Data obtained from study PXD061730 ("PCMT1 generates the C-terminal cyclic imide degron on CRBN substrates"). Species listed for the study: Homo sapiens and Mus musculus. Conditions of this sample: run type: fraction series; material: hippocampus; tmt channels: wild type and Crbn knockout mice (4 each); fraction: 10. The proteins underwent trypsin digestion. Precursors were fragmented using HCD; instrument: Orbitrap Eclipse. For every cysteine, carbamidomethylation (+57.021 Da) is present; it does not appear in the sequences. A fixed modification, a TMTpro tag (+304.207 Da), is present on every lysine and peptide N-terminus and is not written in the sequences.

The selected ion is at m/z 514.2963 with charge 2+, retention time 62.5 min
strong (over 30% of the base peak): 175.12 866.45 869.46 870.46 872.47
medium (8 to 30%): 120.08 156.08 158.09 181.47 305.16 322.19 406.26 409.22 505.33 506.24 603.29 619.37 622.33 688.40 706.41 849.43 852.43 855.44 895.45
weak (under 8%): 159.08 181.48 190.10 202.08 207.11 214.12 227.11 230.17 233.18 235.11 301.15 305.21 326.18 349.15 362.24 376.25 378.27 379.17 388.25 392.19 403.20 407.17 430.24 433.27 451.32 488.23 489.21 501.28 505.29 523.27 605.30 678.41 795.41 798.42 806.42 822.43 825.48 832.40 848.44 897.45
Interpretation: TVGGSFR
Assignment confidence: 0.98
PTMs: only the fixed ones
Molecular formula: C39[13C]7H75N11[15N]2O13
Calculated monoisotopic mass: 1026.5783 Da
Error: -0.2 ppm
Intensity explained: 42%
Bond coverage: 5 of 6
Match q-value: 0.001
Taxon: Homo sapiens
Order not fixed by the main ion series: none
Marked peaks: imm(F) 120.08; y1-NH3 158.09; y1 175.12; int GGS 202.08; int VGG 214.12; int VGGS 301.15; y2-NH3 305.16; whole tag 305.21; y2 322.19; int GGSF 349.15; a1 378.27; y3-NH3 392.19; b1 406.26; y3 409.22; prec-H2O++ 505.29; b2 505.33; y5-NH3 506.24; y5 523.27; y6-NH3 605.30; b4 619.37; y6 622.33; a5 678.41; b5-H2O 688.40; b5 706.41